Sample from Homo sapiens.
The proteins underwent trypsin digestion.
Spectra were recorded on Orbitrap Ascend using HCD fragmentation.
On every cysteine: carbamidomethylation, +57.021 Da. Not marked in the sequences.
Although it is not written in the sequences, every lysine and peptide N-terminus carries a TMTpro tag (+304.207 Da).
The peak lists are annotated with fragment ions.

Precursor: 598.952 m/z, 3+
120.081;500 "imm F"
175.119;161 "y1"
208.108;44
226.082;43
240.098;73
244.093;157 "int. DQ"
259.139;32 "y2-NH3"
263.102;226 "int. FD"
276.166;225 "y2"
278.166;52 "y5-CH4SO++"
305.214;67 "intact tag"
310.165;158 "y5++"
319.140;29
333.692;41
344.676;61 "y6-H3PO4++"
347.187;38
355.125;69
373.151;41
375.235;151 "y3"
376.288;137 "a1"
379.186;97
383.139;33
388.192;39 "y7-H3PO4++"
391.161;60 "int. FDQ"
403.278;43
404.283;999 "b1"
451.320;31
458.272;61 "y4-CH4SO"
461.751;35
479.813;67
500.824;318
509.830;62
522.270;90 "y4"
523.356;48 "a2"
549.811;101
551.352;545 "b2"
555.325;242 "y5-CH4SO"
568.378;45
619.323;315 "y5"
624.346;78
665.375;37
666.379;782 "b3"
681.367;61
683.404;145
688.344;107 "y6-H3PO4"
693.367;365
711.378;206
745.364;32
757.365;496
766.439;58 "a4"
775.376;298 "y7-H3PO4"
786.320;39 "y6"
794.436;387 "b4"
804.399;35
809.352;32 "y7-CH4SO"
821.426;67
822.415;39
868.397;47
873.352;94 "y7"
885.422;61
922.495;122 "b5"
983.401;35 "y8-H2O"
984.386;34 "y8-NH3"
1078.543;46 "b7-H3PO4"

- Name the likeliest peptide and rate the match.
  VFDQQSS[Phospho]PM[Oxidation]VTR (confidence 99%)

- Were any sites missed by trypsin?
  Missed sites: 0.

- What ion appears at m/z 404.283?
  At m/z 404.283 the ion is b1, which denotes the first residue (V), charge 1+.

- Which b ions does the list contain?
  b1, b2, b3, b4 and b5.

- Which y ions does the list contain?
  y1, y2, y3, y4, y5, y6 and y7.